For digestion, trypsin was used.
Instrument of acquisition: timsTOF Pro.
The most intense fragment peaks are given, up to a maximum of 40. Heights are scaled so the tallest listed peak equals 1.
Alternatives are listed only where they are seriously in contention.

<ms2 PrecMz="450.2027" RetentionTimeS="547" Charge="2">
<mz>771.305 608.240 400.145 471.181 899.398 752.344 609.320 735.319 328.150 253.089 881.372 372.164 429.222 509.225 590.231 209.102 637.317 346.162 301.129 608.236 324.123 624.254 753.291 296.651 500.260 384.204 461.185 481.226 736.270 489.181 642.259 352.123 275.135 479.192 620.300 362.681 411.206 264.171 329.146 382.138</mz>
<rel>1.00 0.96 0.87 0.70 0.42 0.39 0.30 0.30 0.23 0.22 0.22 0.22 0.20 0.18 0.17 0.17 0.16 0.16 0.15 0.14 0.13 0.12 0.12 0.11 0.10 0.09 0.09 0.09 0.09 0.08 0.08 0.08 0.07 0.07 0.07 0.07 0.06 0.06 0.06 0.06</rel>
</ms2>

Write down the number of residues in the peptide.
7 residues.

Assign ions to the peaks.
400.145 (y3) | 471.181 (y4) | 608.240 (y5) | 771.305 (y6) | 429.222 (b3) | 500.260 (b4) | 637.317 (b5) | 752.344 (b6) | 382.138 (y3-H2O) | 590.231 (y5-H2O) | 753.291 (y6-H2O) | 275.135 (b2-NH3) | 735.319 (b6-NH3) | 264.171 (a2) | 609.320 (a5) | 899.398 (precursor) | 209.102 (internal HA) | 301.129 (internal YH) | 346.162 (internal HAH) | 372.164 (internal YHA) | 461.185 (internal HAHD) | 509.225 (internal YHAH)

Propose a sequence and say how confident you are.
1) KYHAHDE (99%)

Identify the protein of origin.
Small ribosomal subunit protein uS17 (rpsQ, B8H4E3), residues 41 to 47.